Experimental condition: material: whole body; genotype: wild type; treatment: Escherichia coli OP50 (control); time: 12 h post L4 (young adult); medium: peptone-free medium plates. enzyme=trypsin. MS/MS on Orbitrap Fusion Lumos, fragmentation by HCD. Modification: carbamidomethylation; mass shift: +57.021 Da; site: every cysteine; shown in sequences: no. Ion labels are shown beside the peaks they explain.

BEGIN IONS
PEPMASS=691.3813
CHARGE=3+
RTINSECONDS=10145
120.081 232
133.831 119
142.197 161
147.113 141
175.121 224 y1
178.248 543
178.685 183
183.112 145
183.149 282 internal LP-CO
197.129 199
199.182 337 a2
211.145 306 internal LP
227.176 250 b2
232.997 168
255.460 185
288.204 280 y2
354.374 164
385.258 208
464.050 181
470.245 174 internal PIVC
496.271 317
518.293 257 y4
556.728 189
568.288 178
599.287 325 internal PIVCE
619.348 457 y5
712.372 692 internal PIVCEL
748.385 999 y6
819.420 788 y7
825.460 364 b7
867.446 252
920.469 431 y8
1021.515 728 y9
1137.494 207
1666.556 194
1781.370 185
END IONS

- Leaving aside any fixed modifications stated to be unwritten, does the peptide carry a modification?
  Modifications to report: none.

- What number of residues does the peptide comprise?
  18 amino acid residues.

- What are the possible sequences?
  LLPIVCELLTTAETTEIR
Estimated confidence: almost certain